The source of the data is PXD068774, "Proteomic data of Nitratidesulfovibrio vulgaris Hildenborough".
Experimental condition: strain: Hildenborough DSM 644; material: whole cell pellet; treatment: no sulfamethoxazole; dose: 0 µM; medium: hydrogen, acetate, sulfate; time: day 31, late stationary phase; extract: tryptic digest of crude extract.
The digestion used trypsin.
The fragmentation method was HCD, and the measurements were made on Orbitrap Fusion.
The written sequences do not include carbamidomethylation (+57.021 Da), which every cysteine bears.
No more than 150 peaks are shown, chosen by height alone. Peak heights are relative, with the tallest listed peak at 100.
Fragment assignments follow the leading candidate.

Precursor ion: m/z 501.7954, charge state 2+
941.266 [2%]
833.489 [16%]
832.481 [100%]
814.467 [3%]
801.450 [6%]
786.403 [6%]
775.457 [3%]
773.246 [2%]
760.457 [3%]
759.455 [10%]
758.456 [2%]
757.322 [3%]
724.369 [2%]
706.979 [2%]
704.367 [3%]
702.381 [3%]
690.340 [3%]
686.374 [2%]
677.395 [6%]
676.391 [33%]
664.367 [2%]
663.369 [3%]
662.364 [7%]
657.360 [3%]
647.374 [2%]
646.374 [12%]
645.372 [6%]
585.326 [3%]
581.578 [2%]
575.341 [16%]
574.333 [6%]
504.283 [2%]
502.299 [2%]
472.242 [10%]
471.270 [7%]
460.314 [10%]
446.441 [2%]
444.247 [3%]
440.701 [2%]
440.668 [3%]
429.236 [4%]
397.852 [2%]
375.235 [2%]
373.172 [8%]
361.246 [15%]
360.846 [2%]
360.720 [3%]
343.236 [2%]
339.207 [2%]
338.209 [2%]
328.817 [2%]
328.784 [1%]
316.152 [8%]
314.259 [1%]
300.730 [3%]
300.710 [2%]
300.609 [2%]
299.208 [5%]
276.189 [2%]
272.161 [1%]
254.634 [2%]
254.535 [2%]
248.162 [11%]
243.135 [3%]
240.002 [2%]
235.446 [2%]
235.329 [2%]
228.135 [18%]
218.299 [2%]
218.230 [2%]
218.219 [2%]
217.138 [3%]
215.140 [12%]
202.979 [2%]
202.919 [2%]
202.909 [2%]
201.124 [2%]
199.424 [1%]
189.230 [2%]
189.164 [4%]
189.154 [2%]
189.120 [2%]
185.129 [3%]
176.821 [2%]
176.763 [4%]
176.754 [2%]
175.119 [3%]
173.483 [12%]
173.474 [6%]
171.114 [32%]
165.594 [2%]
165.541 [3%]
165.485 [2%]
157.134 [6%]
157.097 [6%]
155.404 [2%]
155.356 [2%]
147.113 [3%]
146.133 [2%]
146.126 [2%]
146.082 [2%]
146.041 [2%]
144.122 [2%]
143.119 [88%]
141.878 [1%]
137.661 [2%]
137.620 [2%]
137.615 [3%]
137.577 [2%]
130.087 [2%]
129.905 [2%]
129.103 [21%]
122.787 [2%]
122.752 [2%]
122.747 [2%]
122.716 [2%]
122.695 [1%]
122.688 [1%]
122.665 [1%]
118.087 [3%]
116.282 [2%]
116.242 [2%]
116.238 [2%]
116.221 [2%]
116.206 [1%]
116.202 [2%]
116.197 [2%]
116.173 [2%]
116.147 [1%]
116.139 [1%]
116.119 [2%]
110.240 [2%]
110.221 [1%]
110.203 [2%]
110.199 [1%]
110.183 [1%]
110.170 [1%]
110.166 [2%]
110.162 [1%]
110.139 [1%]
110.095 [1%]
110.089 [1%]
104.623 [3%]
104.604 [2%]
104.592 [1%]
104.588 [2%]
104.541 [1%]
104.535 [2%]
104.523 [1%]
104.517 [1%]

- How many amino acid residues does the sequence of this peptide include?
  10 amino acid residues.

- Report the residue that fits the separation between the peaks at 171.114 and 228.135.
  A gap of 57.021 fits glycine (G), residue mass 57.021.

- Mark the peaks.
  147.113 = y1 | 248.162 = y2 | 361.246 = y3 | 460.314 = y4 | 575.341 = y5 | 676.391 = y6 | 775.457 = y7 | 832.481 = y8 | 171.114 = b2 | 228.135 = b3 | 129.103 = y1-H2O | 130.087 = y1-NH3 | 343.236 = y3-H2O | 814.467 = y8-H2O | 143.119 = a2 | 157.097 = int VG | 201.124 = int VT | 215.140 = int LT | 316.152 = int VTD | 373.172 = int GVTD | 429.236 = int TDVL | 144.122 = a2 13C | 677.395 = y6 13C | 833.489 = y8 13C

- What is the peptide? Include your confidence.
  * AVGVTDVLTK (confident, 99%)

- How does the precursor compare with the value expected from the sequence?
  Error +0.5 ppm vs. calculated m/z 501.7951.